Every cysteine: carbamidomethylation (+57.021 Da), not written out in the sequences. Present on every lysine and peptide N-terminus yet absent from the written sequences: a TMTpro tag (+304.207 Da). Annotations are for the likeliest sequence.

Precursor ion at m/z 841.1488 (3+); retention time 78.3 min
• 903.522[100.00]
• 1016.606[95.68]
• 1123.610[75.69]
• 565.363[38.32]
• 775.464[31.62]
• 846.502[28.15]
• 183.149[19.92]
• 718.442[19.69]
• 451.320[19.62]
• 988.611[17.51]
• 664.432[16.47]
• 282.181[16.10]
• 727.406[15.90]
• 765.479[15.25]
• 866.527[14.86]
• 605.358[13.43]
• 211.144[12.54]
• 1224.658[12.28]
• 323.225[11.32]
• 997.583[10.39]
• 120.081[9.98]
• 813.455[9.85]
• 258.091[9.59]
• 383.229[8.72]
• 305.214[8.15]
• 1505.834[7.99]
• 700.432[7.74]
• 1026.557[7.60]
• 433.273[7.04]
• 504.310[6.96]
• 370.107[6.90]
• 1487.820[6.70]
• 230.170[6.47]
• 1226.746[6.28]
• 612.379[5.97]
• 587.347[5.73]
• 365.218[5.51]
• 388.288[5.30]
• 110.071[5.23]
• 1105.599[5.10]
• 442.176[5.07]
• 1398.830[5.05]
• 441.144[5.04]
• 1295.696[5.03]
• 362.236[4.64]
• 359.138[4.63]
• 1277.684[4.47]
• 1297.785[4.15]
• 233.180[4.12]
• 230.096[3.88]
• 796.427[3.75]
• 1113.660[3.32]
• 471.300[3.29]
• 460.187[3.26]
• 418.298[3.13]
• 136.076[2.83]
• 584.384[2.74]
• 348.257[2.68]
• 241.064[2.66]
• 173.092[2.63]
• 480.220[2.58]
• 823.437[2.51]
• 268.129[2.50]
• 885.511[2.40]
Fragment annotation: {"903.52": "b7", "1016.61": "b8", "1123.61": "y7", "565.36": "y2", "775.46": "b5", "846.50": "b6", "183.15": "internal LP-CO", "718.44": "b4", "451.32": "y1", "988.61": "a8", "664.43": "y3", "282.18": "internal PIA", "765.48": "y4", "866.53": "y5", "605.36": "b3", "211.14": "internal LP", "1224.66": "y8", "258.09": "internal PC", "383.23": "internal PIAT", "305.21": "tag ion", "1505.83": "y11", "700.43": "b4-H2O", "1026.56": "y6", "433.27": "b1", "504.31": "b2", "1487.82": "y11-H2O", "1226.75": "b10", "587.35": "b3-H2O", "1105.60": "y7-H2O", "1398.83": "b12", "1295.70": "y9", "359.14": "internal TPC", "1277.68": "y9-H2O", "1297.79": "b11", "230.10": "internal PC-CO", "1113.66": "b9", "460.19": "internal TPCT", "173.09": "internal AT", "885.51": "b7-H2O"}
Ranked matches:
* QATLGAGLPIATPCTTVNK 99%
Modifications: only the fixed ones
Calculated monoisotopic mass: 2520.4231 Da
Explained intensity: 83%
Protein match: Acetyl-CoA acetyltransferase, mitochondrial (Acat1, P17764)
Species: Rattus norvegicus
Precursor neutral mass: 2520.425 Da
Residues whose order the peaks leave open: none

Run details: The specimen is from Rattus norvegicus. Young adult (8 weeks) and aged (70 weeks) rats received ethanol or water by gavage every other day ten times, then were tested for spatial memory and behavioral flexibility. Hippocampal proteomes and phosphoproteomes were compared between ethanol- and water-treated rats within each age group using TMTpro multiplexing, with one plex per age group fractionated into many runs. Protein cleavage by trypsin. The instrument was Q Exactive HF.